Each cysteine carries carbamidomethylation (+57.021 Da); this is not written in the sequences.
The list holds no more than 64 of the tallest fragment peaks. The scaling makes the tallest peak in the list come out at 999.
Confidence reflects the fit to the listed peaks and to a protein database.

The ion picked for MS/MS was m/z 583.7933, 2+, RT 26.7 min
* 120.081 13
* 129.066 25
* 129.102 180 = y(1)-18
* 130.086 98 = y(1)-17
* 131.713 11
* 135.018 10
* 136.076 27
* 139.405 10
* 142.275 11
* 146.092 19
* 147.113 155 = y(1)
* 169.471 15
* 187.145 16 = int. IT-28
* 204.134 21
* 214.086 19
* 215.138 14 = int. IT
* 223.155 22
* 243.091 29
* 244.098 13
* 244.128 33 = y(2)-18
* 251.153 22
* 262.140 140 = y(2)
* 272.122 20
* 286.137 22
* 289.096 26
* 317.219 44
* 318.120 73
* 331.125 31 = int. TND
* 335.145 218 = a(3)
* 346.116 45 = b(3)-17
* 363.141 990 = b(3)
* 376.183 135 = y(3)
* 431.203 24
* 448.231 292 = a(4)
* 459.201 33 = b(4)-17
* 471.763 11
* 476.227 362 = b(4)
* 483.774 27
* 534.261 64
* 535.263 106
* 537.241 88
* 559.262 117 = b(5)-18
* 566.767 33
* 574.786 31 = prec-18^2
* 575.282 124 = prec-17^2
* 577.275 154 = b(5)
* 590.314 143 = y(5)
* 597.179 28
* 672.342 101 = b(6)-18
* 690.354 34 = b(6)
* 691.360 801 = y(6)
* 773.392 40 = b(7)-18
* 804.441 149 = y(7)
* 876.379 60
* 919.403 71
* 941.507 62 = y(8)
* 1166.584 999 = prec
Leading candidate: (-17.03)-QNHITITNDK (99%)
Calculated monoisotopic mass: 1165.5728 Da
Precursor neutral mass: 1165.572 Da
Order taken from the database: Q1-N2

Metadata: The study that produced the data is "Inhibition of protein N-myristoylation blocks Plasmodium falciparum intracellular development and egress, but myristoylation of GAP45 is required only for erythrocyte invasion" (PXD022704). Organism: Plasmodium falciparum 3D7. The study tests how inhibiting N-myristoyltransferase with IMP-1002 during schizogony affects protein myristoylation in synchronized blood-stage Plasmodium falciparum. Parasites were metabolically labelled with the myristic acid analogue YnMyr for 11 hours (34 to 45 hours post-invasion) in the presence of IMP-1002 or DMSO. Labelled proteins were click-tagged, enriched on neutravidin and quantified label-free, with 3 biological replicates each injected 3 times. Conditions of this sample: strain: 3D7; material: schizont-stage parasites (saponin-lysed infected erythrocytes); treatment: vehicle (DMSO); time: 11 hours labelling, 34 to 45 hours post-invasion; medium: RPMI 1640 with Albumax II; extract: YnMyr-labelled proteins, neutravidin enriched. Cleaved with trypsin. Note that the instrument was Q Exactive.